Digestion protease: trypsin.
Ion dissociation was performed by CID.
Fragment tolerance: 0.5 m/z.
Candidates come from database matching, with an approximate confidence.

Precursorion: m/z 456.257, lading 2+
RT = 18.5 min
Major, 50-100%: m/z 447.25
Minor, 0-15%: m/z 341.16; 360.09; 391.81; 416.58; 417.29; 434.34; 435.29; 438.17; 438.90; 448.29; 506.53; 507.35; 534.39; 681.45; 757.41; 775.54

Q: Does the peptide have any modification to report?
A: Yes, modified as follows: a heavy SILAC label on R6 and a heavy SILAC label on K7.

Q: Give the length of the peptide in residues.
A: Residue count: 7.

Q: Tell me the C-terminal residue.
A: K (lysine).

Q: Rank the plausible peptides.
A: ETFVNR[Label:13C(6)15N(4)]K[Label:13C(6)15N(2)]
Posterior probability: 99%

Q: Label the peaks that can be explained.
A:
- 341.16: y5++
- 391.81: y6++
- 435.29: y3
- 447.25: prec-H2O++
- 534.39: y4
- 681.45: y5
- 757.41: b6